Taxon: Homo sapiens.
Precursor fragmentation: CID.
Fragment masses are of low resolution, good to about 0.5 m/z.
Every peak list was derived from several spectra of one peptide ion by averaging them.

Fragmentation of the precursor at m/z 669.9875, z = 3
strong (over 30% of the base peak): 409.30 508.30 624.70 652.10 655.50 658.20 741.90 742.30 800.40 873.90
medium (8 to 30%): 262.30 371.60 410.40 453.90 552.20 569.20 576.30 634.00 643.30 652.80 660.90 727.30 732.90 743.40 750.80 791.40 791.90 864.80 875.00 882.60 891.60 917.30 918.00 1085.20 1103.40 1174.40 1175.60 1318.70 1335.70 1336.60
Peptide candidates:
#1 LLNLDGTCADSYSFVFSR | 0.99
Modifications: none | Protein: Retinol-binding protein 4 (RBP4, P02753) | Location: 140-157 | Stretches of unproven order: N3-D5, G6-T7, C8-S11
Peak assignments: y2 = 262.30, y3 = 409.30, y4 = 508.30, y5 = 655.50, y6 = 742.30, y6²⁺ = 371.60, y16²⁺ = 891.60, b5 = 569.20, b7 = 727.30, b11 = 1103.40, b12²⁺ = 634.00, b14²⁺ = 750.80, b15²⁺ = 800.40, b16²⁺ = 873.90, b17²⁺ = 917.30, y16-H2O²⁺ = 882.60, b12-H2O²⁺ = 624.70, b14-H2O²⁺ = 741.90, b15-H2O²⁺ = 791.40, b16-H2O²⁺ = 864.80, b11²⁺ or b5-NH3 = 552.20, y3 M+1 = 410.40, y6 M+1 = 743.40